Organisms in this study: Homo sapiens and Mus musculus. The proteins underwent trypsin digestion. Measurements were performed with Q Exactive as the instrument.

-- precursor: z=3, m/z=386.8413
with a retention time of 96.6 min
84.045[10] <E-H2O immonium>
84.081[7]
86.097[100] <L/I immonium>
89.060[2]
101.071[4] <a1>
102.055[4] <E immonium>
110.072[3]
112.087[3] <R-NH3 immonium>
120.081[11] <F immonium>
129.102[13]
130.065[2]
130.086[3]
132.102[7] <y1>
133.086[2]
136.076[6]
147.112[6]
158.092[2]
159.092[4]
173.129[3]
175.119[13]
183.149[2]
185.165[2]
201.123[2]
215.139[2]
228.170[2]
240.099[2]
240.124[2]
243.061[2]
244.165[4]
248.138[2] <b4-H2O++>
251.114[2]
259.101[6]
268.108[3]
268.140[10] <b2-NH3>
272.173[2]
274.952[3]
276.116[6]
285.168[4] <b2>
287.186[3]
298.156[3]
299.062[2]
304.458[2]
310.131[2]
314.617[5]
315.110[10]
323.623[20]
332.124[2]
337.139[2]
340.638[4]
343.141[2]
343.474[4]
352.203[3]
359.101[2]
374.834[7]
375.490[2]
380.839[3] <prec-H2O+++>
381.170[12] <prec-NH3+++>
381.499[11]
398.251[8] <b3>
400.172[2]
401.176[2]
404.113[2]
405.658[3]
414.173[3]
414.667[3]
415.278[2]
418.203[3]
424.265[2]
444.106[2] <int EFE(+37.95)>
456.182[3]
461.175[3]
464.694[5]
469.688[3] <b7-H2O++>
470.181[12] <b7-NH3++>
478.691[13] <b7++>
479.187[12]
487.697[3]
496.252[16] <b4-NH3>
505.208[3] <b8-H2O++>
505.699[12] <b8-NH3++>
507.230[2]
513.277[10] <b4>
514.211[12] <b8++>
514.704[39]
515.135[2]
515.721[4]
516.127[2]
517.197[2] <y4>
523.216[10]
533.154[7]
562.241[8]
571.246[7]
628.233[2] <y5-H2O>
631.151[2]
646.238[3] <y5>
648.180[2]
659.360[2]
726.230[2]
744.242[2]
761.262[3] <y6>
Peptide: QRIDEFEAL + a calcium ion in place of two protons (+37.947 Da) (site open), fairly confident, 90%
Source protein: Ezrin (EZR, P15311); Residues: 578-586; Species: Homo sapiens